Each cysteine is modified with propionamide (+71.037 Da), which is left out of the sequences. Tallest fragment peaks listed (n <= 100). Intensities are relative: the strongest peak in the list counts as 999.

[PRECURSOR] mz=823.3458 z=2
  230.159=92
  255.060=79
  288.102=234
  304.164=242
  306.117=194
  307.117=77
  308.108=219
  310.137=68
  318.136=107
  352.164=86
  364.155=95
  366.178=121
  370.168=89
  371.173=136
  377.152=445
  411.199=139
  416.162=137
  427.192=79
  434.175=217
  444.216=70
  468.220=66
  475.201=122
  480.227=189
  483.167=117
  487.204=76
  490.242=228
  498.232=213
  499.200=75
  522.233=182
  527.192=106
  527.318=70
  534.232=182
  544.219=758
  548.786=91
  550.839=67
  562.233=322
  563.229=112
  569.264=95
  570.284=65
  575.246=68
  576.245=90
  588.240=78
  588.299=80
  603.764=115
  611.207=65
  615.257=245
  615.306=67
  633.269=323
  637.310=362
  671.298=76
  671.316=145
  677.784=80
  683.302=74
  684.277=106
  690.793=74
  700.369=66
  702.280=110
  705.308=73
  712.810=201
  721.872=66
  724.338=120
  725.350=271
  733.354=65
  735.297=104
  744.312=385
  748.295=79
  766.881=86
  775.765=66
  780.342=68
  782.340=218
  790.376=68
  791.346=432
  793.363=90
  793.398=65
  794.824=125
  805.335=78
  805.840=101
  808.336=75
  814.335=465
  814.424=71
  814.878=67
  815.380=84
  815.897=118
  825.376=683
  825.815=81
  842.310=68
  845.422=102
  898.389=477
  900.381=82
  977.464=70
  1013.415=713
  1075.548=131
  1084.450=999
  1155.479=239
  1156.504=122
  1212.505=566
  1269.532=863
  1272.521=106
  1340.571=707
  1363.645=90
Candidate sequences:
- GTM(+15.99)AGGAADCSFWER, probability 0.99
PTMs: oxidation on M3
Chemical formula: C68H100N20O24S2
Theoretical neutral mass: 1644.6661 Da
Error: +6.7 ppm
Backbone bonds with an ion: 13 of 14
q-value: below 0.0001
Protein: Proteasome subunit beta type-5 (PSMB5, P28074)
Organism: Homo sapiens
Precursor neutral mass: 1644.677 Da
Marked peaks: 304.164 y2 | 490.242 y3 | 637.310 y4 | 724.338 y5 | 898.389 y6 | 1013.415 y7 | 1084.450 y8 | 1155.479 y9 | 1212.505 y10 | 1269.532 y11 | 1340.571 y12 | 744.312 y13^2 | 794.824 y14^2 | 306.117 b3 | 377.152 b4 | 434.175 b5 | 562.233 b7 | 633.269 b8 | 748.295 b9 | 735.297 y13-H2O^2 | 288.102 b3-H2O | 416.162 b5-H2O | 427.192 b6-CH4SO | 498.232 b7-CH4SO | 544.219 b7-H2O | 615.257 b8-H2O | 534.232 a7 | 791.346 parent-CH4SO^2 | 814.335 parent-H2O^2

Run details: Derived from Homo sapiens. Recorded for this sample: material: cerebral cortex; clinical group: chronic traumatic encephalopathy; extract: sarkosyl-insoluble fraction. Proteins were proteolysed with trypsin. Instrument used: timsTOF Pro.